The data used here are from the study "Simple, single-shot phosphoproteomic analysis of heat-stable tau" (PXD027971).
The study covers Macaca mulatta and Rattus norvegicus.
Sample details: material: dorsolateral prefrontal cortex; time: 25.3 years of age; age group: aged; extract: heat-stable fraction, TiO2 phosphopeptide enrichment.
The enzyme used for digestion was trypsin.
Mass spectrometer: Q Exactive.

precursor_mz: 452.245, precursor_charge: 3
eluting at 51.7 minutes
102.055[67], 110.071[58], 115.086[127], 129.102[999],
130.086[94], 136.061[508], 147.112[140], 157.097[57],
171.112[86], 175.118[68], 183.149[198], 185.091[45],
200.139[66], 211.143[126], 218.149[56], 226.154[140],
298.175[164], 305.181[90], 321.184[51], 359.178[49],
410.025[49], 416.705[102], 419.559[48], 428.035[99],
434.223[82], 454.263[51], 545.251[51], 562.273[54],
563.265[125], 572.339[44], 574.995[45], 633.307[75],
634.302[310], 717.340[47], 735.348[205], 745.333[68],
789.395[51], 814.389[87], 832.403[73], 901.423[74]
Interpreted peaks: immonium E (102.055) | y(1)-18 (129.102) | y(1)-17 (130.086) | y(1) (147.112) | y(2)-18 (200.139) | y(2) (218.149) | b(2) (226.154) | PLS internal (298.175) | y(3) (305.181) | y(8)(2+) (416.705) | y(4) (434.223) | y(5)-18 (545.251) | y(5) (563.265) | y(6) (634.302) | y(7)-18 (717.340) | y(7) (735.348) | y(8)-18 (814.389) | y(8) (832.403) | y(9)-18 (901.423)
Best hit: PKPLSPTAEESAK
Probability: 99%
Modified residues: none
Matched intensity: 60%
Backbone bonds with an ion: 9 of 12
Cleavage: one end was not made by the enzyme